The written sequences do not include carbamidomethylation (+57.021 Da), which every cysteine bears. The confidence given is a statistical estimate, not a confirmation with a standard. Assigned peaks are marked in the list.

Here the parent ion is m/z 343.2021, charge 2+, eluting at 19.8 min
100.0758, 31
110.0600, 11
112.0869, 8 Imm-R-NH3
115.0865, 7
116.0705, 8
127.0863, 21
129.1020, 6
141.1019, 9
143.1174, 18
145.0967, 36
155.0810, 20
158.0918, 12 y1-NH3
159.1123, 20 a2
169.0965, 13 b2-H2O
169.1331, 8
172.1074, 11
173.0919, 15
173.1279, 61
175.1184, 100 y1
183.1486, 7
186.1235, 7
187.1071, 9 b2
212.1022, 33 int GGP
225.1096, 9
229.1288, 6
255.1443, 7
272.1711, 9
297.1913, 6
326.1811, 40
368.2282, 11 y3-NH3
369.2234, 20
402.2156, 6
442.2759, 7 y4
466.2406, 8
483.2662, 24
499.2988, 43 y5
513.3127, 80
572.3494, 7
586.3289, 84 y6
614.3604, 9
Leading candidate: VSGGPIR
Estimated probability: 85%
Not ruled out: none of these (confidence 15%)
Modified residues: none
Monoisotopic mass: 684.3919 Da
Precursor mass error: -3.2 ppm
Cleavages seen: 4 of 6
Source protein: Immunoglobulin delta heavy chain (P0DOX3)
Position in protein: 24-30
Organism: Homo sapiens
Neutral mass: 684.390 Da
Cleavage: one end was not made by the enzyme
Order not fixed by the main ion series: G4-I6

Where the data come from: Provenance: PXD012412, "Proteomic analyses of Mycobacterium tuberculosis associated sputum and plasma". The study covers Mycobacterium tuberculosis and Homo sapiens. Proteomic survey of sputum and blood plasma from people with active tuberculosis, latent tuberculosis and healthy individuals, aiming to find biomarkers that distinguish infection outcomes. Conditions of this sample: extract: FASP tryptic digest. Enzyme used for proteolysis: trypsin. Which instrument and fragmentation? Q Exactive and HCD.